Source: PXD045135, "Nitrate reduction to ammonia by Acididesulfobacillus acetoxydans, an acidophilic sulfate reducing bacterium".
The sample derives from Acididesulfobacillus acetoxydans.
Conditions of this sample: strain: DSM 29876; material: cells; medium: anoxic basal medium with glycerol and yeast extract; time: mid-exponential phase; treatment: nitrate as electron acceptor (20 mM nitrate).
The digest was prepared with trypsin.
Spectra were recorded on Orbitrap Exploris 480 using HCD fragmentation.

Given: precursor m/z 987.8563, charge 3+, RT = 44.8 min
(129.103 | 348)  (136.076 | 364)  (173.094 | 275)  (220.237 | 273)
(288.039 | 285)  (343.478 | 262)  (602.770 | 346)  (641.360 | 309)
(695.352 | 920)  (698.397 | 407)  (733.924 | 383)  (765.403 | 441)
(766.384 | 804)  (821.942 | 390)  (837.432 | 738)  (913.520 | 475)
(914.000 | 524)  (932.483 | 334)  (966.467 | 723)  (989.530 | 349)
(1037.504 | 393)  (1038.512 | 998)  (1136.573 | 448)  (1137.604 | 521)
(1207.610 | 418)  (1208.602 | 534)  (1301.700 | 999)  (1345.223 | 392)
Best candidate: ATTSPYGNLERPLQLLAVAEAAGATYGAR - good, 90%
Modifications: none | Molecular formula: C130H209N37O42 | Theoretical neutral mass: 2960.5356 Da | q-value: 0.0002 | Source protein: 2-oxoglutarate synthase subunit KorB (DEACI_2106, A0A8S0W836) | Protein positions: 143-171 | Organism: Acididesulfobacillus acetoxydans | Observed mass: 2960.547 Da
Labelled peaks: y7 at 695.352; y8 at 766.384; y9 at 837.432; y10 at 966.467; y12 at 1136.573; y13 at 1207.610; y11 at 1037.504; immonium Y at 136.076; b2 at 173.094